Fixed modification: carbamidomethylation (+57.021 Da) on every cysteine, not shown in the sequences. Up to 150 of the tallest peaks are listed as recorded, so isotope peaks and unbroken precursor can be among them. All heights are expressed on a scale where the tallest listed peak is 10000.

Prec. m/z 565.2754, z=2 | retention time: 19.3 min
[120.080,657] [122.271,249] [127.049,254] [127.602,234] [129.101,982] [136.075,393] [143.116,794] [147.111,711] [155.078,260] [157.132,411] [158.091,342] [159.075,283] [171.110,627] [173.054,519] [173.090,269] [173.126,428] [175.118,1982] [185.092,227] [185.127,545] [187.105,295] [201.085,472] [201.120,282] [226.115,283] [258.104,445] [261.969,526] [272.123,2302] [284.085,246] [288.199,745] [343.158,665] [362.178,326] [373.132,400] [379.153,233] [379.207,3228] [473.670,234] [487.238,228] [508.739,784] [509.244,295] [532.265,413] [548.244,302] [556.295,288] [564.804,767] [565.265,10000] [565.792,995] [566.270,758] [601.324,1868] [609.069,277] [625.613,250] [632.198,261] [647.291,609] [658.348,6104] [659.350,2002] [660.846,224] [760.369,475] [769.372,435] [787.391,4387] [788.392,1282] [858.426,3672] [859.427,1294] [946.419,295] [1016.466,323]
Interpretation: GDVAEGPSEIR 99%
Error: -4.3 ppm; Cleavages seen: 7 of 10; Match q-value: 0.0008; Precursor neutral mass: 1128.536 Da; Residues the ladder does not order: G1-D2, P7-E9
Annotation: int VA-CO (143.116); y1-NH3 (158.091); int VA (171.110); b2 (173.054); int AE-CO (173.090); y1 (175.118); int PS (185.092); int AE (201.085); int AEG (258.104); b3 (272.123); y2 (288.199); b4 (343.158); y5 (601.324); y6 (658.348); y6 iso1 (659.350); y7-H2O (769.372); y7 (787.391); y7 iso1 (788.392); y8 (858.426); y8 iso1 (859.427)

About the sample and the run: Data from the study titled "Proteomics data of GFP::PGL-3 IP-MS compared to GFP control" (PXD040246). Sample organism: Caenorhabditis elegans. enzyme=trypsin. Which instrument and fragmentation? Orbitrap Exploris 480 and HCD.